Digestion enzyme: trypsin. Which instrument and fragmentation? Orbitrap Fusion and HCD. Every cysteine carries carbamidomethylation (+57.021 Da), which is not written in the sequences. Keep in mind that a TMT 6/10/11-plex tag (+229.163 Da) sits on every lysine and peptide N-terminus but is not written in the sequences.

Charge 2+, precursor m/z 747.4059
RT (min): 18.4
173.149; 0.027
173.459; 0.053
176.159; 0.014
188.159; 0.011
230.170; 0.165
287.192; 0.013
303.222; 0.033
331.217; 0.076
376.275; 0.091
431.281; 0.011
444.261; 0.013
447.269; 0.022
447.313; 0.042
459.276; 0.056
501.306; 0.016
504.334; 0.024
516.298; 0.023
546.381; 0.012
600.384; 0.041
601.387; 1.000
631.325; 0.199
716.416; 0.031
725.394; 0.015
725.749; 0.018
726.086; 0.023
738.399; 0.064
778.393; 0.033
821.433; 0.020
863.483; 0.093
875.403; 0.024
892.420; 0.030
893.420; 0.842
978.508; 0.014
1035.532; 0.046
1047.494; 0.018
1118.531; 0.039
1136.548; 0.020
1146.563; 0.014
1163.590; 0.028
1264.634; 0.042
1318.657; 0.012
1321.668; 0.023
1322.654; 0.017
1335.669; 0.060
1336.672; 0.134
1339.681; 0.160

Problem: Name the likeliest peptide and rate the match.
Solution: TQGDFDPGAK
Chance of being right: 0.99

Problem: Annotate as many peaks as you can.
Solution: 230.17: intact tag, 303.22: a1, 331.22: b1, 376.28: y1, 431.28: a2, 447.31: y2, 459.28: b2, 504.33: y3, 516.30: b3, 601.39: y4, 631.33: b4, 716.42: y5, 738.40: prec-H2O^2+, 778.39: b5, 863.48: y6, 875.40: b6-H2O, 893.42: b6, 978.51: y7, 1035.53: y8, 1047.49: b8, 1118.53: b9, 1146.56: y9-NH3, 1163.59: y9

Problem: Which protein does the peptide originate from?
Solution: Angiotensin-converting enzyme (ACE, P12821), residues 1107 to 1116.

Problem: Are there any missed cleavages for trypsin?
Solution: There are none.

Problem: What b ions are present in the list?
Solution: b1, b2, b3, b4, b5, b6, b8 and b9.